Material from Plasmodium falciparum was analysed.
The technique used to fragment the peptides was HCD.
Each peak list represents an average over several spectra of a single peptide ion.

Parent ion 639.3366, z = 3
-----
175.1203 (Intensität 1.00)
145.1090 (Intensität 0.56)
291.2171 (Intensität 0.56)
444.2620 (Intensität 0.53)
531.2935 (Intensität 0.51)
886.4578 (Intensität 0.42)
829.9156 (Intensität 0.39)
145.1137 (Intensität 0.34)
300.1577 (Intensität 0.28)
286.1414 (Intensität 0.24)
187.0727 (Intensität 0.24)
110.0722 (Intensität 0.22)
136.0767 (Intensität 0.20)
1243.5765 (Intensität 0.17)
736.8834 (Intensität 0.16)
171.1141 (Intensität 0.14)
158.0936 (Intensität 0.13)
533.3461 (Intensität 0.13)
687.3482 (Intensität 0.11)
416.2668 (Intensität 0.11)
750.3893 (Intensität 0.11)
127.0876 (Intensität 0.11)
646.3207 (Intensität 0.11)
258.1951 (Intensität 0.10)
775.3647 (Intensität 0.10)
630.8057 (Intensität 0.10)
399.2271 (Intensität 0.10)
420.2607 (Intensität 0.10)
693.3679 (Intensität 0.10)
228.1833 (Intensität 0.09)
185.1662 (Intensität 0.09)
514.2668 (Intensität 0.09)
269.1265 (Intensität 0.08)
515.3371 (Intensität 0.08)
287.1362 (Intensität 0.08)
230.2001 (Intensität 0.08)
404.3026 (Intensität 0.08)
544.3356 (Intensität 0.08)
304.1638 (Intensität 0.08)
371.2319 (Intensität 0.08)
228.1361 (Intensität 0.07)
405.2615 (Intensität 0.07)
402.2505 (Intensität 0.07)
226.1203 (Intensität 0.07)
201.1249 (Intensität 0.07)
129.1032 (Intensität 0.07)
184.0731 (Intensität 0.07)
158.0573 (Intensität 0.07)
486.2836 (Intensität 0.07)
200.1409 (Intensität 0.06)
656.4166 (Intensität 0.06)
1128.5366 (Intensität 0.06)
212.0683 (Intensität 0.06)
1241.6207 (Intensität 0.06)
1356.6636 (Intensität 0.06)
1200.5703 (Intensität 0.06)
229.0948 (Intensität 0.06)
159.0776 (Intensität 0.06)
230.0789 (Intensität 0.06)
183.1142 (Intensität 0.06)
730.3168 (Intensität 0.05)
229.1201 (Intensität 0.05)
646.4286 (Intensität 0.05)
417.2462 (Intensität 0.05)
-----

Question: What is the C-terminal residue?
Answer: Arginine (R)

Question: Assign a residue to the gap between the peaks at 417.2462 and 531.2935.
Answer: The two peaks differ by 114.0473; this matches asparagine (N), residue mass 114.0429.

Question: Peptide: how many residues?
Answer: Length: 16 residues.

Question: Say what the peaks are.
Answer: 145.1090 -> tag ion, 158.0936 -> y1-NH3, 159.0776 -> internal GE-CO, 171.1141 -> internal IG, 175.1203 -> y1, 187.0727 -> internal GE, 200.1409 -> internal NL-CO, 201.1249 -> internal EV-CO, 228.1361 -> internal NL, 229.1201 -> internal EV, 230.0789 -> internal DN, 230.2001 -> a1, 258.1951 -> b1, 286.1414 -> internal GEV, 287.1362 -> y2-NH3, 304.1638 -> y2, 399.2271 -> internal GEVI, 416.2668 -> a3, 417.2462 -> y3, 444.2620 -> b3, 514.2668 -> y4-NH3, 531.2935 -> y4, 630.8057 -> y11^2, 646.3207 -> y5, 656.4166 -> b5, 687.3482 -> y12^2, 693.3679 -> b12^2, 736.8834 -> y13^2, 750.3893 -> b13^2, 775.3647 -> y6, 829.9156 -> y15^2, 1243.5765 -> y11-NH3, 1356.6636 -> y12-NH3

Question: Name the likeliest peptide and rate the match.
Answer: (+144.10)-IGEVIGGSQREDNLER
Posterior probability: 99%

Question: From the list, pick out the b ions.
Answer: b1, b3, b5, b12 and b13.